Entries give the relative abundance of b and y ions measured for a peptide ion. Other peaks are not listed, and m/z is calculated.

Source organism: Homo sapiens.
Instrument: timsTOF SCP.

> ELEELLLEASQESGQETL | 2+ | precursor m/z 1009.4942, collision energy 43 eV
614.303 <73> "b5"
634.304 <100> "y6"
727.387 <57> "b6"
840.471 <84> "b7"
969.514 <96> "b8"
978.437 <32> "y9"

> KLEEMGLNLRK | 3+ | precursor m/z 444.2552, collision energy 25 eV
265.674 <71> "y4++"
303.214 <78> "y2"
322.216 <95> "y5++"
350.727 <85> "y6++"
416.298 <55> "y3"
480.768 <67> "y8++"
500.271 <57> "b4"
530.341 <100> "y4"
545.290 <60> "y9++"
592.826 <47> "b10++"
601.832 <70> "y10++"
631.312 <56> "b5"
643.425 <45> "y5"
688.333 <59> "b6"
700.446 <53> "y6"
801.417 <42> "b7"
831.487 <35> "y7"
960.530 <38> "y8"
1089.572 <48> "y9"

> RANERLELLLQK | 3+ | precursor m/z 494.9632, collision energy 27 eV
388.255 <41> "y3"
435.233 <21> "b7++"
491.775 <75> "b8++"
501.340 <39> "y4"
548.317 <74> "b9++"
604.859 <100> "b10++"
614.424 <32> "y5"
668.888 <30> "b11++"

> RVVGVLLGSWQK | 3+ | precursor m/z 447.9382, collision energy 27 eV
275.171 <50> "y2"
416.240 <97> "y7++"
511.335 <85> "b5"
605.304 <100> "y5"
624.419 <92> "b6"
718.388 <50> "y6"
831.472 <62> "y7"

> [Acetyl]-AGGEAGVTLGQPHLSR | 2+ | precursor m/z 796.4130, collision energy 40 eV
228.098 <25> "b3"
262.151 <32> "y2"
357.140 <34> "b4"
375.235 <28> "y3"
428.178 <45> "b5"
485.199 <66> "b6"
512.294 <28> "y4"
584.267 <23> "b7"
609.347 <100> "y5"
685.315 <18> "b8"
737.405 <25> "y6"
794.427 <40> "y7"
798.399 <4> "b9"
907.511 <3> "y8"
983.479 <19> "b11"
1008.559 <23> "y9"
1107.627 <25> "y10"
1164.648 <12> "y11"
1217.591 <27> "b13"
1235.686 <22> "y12"

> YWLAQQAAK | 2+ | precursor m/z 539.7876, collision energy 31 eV
350.150 <31> "b2"
417.246 <3> "y4"
463.234 <20> "b3"
545.304 <24> "y5"
616.341 <21> "y6"
729.425 <100> "y7"
915.505 <20> "y8"